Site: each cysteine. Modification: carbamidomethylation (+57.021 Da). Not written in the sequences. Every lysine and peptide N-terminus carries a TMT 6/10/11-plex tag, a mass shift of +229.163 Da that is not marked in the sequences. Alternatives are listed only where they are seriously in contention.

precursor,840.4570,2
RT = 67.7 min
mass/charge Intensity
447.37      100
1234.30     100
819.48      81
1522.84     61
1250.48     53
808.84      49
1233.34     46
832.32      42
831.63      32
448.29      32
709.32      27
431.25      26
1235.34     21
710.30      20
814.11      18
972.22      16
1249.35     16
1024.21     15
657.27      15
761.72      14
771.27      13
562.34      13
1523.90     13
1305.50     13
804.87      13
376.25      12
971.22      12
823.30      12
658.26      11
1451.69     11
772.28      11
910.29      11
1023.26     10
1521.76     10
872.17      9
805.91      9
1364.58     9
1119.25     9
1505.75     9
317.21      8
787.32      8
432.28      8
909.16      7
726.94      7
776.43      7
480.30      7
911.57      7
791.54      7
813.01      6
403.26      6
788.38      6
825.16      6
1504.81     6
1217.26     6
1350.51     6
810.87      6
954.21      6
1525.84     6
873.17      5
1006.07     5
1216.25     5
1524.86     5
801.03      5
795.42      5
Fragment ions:
mz,ion
376.25,y1+
447.37,y2+
562.34,y3+
709.32,y4+
1023.26,y7+
1249.35,y9+
317.21,b1+
431.25,b2+
657.27,b4+
771.27,b5+
872.17,b6+
971.22,b7+
1233.34,b9+
791.54,y5-NH3+
954.21,b7-NH3+
403.26,a2+
831.63,prec-H2O++
832.32,prec-NH3++
432.28,b2+ M+1
448.29,y2+ M+1
873.17,b6+ M+1
Assignment: SNPENTVFDAK, 0.99
PTMs: only the fixed ones; Molecular formula: C68[13C]8H120N16[15N]2O24; Theoretical neutral mass: 1678.8932 Da; Error: +3.7 ppm; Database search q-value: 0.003; Protein: Endoplasmic reticulum chaperone BiP (HSPA5, P11021); Taxon: Homo sapiens; Measured neutral mass: 1678.899 Da

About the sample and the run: The sample was sourced from Homo sapiens. Experimental condition: run type: fraction series; material: hiPSC-derived pancreatic endocrine cells and adult pancreatic islets (mixed in TMT pool); extract: basic pH reversed-phase peptide fraction. Digestion of the proteins employed trypsin. MS instrument: Orbitrap Fusion | fragmentation: CID. Fragment m/z values are accurate only to about 0.5.